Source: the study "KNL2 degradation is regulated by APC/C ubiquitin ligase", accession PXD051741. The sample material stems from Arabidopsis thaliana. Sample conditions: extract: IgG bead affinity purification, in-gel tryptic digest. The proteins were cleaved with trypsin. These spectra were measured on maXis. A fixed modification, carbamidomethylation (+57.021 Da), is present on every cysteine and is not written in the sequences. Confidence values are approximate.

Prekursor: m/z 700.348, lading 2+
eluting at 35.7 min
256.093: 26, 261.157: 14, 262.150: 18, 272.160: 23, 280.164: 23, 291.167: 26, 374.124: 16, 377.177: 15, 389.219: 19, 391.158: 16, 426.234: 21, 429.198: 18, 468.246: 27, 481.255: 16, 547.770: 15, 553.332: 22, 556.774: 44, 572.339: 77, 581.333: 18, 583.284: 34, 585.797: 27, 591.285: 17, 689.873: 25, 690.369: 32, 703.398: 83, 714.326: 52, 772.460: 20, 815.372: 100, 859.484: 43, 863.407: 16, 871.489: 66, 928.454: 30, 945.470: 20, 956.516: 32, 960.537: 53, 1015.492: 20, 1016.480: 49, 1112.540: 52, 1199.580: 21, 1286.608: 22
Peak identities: {"547.77": "y10-H2O^2+", "556.77": "y10^2+", "583.28": "y5", "591.29": "y11-H2O^2+", "714.33": "y6", "815.37": "y7", "928.45": "y8", "1015.49": "y9", "1112.54": "y10", "1199.58": "y11", "1286.61": "y12"}
Call: ISSPSLTMSSSFR
P(correct): 0.99
Formula: C59H98N16O21S
Bonds covered: 8 of 12
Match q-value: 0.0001
Residues the ladder does not order: S9-R13
Likely interfering peptide: DGTYTSSLPTINK, 2+, precursor 698.85. Ions: y2 261.16, y5 572.34, y7 772.46, y8 859.48, y9 960.54